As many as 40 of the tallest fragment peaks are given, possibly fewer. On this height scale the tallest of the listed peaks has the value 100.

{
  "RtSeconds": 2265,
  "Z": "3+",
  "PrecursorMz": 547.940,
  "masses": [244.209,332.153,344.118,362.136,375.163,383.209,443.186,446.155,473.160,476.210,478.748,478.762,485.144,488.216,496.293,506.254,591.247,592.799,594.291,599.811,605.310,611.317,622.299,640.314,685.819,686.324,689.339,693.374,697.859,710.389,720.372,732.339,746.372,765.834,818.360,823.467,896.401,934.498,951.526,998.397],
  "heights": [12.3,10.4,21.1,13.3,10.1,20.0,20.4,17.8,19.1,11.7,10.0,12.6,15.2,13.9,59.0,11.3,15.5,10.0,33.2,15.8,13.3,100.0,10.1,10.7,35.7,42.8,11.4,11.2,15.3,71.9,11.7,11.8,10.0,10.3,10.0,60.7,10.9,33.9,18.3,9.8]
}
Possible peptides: {"TEVN[-17.0265]YTQLVDLHAR": "20%", "TEVNYTQ[-17.0265]LVDLHAR": "15%"}
The site of the modification is ambiguous.
Interpreted peaks for the leading candidate: y3 = 383.209, y4 = 496.293, y5 = 611.317, y6 = 710.389, y7 = 823.467, y8 = 951.526, y5-NH3 = 594.291, y8-NH3 = 934.498, y10-NH3^2 = 599.811, internal-YTQL = 506.254

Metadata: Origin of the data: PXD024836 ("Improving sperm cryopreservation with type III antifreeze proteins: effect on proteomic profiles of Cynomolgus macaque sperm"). Digestion protease: trypsin. The instrument used was timsTOF Pro.